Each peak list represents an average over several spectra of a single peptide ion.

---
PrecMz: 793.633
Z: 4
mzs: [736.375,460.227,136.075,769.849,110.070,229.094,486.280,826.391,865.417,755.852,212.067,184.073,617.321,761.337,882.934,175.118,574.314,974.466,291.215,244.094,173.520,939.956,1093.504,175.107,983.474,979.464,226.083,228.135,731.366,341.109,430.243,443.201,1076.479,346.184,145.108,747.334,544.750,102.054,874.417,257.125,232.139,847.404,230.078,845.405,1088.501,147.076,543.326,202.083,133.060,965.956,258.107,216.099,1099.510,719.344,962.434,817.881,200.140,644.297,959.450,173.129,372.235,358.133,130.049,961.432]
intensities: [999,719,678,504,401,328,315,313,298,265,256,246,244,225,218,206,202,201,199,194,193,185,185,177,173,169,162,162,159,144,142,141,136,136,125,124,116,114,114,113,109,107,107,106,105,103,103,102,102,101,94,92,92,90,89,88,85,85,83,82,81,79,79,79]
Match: [+144.1021]-LNNMNNNEQANHIINSLNNEYLNNGR
Reliability: firm
Molecular formula: C127[13C]3H207N44[15N]O46S
Calculated mass: 3170.5034 Da
Bonds covered: 20 of 25
Fragment matches: {"102.054": "E immonium", "110.070": "H immonium", "136.075": "Y immonium", "145.108": "intact tag", "175.118": "y1", "184.073": "internal-NS-H2O", "200.140": "internal-IN-CO", "202.083": "internal-NS", "216.099": "internal-NE-CO", "226.083": "internal-NE-H2O", "228.135": "internal-IN", "229.094": "internal-NN", "232.139": "y2", "244.094": "internal-NE", "258.107": "internal-EQ", "346.184": "y3", "358.133": "internal-NNE", "372.235": "b2", "443.201": "y4-NH3", "460.227": "y4", "486.280": "b3", "617.321": "b4", "719.344": "y6-NH3", "731.366": "b5", "736.375": "y6", "761.337": "b12-NH3²⁺", "769.849": "b12²⁺", "817.881": "b13-NH3²⁺", "826.391": "b13²⁺", "845.405": "b6", "847.404": "y7-H2O", "865.417": "y7", "874.417": "b14-NH3²⁺", "882.934": "b14²⁺", "939.956": "b15²⁺", "959.450": "b7", "962.434": "y8-NH3", "974.466": "b16-H2O²⁺", "979.464": "y8", "983.474": "b16²⁺", "1076.479": "y9-NH3", "1088.501": "b8", "1093.504": "y9"}

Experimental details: Origin (species): Plasmodium falciparum. Method used for fragmentation: HCD.